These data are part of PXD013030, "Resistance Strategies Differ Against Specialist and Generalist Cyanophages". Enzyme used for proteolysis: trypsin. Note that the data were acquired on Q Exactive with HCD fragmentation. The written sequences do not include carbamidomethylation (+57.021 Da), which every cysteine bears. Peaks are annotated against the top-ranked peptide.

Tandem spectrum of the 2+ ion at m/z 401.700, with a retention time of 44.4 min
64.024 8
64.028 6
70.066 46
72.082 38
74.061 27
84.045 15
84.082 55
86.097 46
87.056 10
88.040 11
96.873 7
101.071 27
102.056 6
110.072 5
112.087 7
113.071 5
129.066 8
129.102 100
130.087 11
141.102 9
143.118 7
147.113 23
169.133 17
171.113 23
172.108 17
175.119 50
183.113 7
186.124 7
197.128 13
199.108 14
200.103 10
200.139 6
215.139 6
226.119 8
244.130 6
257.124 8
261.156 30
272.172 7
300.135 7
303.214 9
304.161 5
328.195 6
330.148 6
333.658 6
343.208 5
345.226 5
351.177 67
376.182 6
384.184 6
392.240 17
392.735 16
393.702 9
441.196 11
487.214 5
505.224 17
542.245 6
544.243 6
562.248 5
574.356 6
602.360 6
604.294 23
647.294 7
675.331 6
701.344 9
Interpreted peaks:
- y1+ +K, 147.113
- y2+ +N, 261.156
- y3+ +D, 376.182
- y4+ +E, 505.224
- y5+ +V, 604.294
- y6+ +P, 701.344
- y6++, 351.177
- b2+ +TP, 199.108
- b5+ +VED, 542.245
- y1-H2O+, 129.102
- y1-NH3+, 130.087
- y2-NH3+, 244.130
- y4-H2O+, 487.214
- a1+, 74.061
- a2+, 171.113
- int(PVED), 441.196
- Imm-P, 70.066
- Imm-V, 72.082
- Imm-E-H2O, 84.045
- Imm-K-NH3, 84.082
- Imm-N, 87.056
- Imm-D, 88.040
- Imm-E, 102.056
Top hit: TPVEDNK (near certain)
Chemical formula: C33H55N9O14
Calculated mass: 801.3868 Da
Matched intensity: 57%
Backbone bonds with an ion: 6 of 6
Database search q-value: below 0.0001